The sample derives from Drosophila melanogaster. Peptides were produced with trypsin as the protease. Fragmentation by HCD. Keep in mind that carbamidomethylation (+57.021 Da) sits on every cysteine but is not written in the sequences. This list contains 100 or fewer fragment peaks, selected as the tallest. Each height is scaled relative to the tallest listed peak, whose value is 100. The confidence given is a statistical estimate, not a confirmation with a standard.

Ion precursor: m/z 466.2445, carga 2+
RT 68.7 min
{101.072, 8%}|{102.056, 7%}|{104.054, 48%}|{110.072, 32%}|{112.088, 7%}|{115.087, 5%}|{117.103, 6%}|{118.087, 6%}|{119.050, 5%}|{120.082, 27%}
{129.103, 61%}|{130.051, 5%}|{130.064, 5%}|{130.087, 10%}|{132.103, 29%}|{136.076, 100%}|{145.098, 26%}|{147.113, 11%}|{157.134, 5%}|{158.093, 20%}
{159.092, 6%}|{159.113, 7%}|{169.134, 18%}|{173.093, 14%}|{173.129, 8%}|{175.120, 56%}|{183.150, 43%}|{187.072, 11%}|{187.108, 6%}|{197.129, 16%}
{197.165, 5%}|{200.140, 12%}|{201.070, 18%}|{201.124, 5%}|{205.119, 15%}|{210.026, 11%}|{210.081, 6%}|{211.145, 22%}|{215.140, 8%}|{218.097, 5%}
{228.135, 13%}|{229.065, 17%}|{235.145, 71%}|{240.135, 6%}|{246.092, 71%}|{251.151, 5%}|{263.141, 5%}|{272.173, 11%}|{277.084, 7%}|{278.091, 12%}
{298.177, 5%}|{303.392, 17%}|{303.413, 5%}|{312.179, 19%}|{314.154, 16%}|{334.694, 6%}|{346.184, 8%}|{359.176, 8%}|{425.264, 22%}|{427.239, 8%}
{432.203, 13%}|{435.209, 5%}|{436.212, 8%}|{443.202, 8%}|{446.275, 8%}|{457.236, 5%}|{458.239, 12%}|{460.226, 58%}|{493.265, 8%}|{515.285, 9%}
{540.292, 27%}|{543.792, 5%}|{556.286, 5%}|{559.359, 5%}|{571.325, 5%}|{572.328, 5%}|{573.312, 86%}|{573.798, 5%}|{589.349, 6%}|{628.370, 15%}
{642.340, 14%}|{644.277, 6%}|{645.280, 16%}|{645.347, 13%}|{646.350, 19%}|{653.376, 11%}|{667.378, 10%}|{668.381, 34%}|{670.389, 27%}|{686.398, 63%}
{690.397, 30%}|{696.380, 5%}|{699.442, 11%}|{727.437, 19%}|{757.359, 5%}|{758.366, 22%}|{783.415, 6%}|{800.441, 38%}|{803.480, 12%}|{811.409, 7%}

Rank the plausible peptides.
* MNILNNGR: 99%

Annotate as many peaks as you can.
ion	m/z
y1	175.120
y3	346.184
y4	460.226
y5	573.312
y6	686.398
y7	800.441
b2	246.092
b3	359.176
y1-NH3	158.093
y4-NH3	443.202
y5-NH3	556.286
y7-NH3	783.415
b2-NH3	229.065
a2	218.097
precursor-H2O^2+	457.236
immonium M	104.054
immonium R-NH3	112.088